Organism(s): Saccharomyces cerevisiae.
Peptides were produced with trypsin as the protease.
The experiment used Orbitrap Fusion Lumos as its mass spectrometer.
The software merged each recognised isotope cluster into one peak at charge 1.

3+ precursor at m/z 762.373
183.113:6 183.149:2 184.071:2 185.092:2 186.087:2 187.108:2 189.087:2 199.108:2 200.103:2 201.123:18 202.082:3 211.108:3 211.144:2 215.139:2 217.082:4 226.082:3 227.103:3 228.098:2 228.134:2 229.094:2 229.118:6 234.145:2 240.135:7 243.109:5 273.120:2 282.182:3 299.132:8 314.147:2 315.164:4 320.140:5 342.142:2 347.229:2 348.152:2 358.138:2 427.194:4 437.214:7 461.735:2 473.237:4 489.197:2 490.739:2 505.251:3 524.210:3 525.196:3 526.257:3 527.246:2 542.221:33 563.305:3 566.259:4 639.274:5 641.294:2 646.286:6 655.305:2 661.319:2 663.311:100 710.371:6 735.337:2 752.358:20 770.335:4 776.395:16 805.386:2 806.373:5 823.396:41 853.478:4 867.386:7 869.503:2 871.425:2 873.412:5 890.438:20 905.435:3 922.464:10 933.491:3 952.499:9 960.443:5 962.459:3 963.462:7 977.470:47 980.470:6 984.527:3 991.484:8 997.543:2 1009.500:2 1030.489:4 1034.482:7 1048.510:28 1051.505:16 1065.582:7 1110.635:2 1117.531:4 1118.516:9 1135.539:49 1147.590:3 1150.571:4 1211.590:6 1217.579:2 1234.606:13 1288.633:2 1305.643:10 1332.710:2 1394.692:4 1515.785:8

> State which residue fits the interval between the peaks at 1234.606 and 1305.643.
Measured gap 71.037 versus residue mass 71.037: a match to alanine (A).

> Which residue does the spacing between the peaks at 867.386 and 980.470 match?
For a gap of 113.084, the match is leucine or isoleucine (L/I), with residue mass 113.084.

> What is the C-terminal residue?
Arginine, symbol R.

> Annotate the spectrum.
437.214	y3
566.259	y4
663.311	y5
776.395	y6
890.438	y7
977.470	y8
1048.510	y9
1135.539	y10
1234.606	y11
1305.643	y12
1515.785	y14
229.118	b2
527.246	b5
655.305	b6
770.335	b7
867.386	b8
980.470	b9
1051.505	b10
1150.571	b11
273.120	y2-17
646.286	y5-17
873.412	y7-17
960.443	y8-17
1030.489	y9-18
1117.531	y10-18
1118.516	y10-17
1217.579	y11-17
871.425	y16-17(2+)
211.108	b2-18
962.459	b9-18
1034.482	b10-17
201.123	a2
183.149	int PL-28
184.071	int SN-18
185.092	int PS
187.108	int VS
199.108	int PE-28
202.082	int SN
211.144	int PL
227.103	int PE
228.134	int NL
243.109	int NQ
282.182	int PLA
358.138	int NQD
427.194	int PSNQ
489.197	int PEFD
542.221	int PSNQD
639.274	int PSNQDP

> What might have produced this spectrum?
EVPSNQDPLAVSASNLPEFDR - 99%

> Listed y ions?
y3, y4, y5, y6, y7, y8, y9, y10, y11, y12 and y14.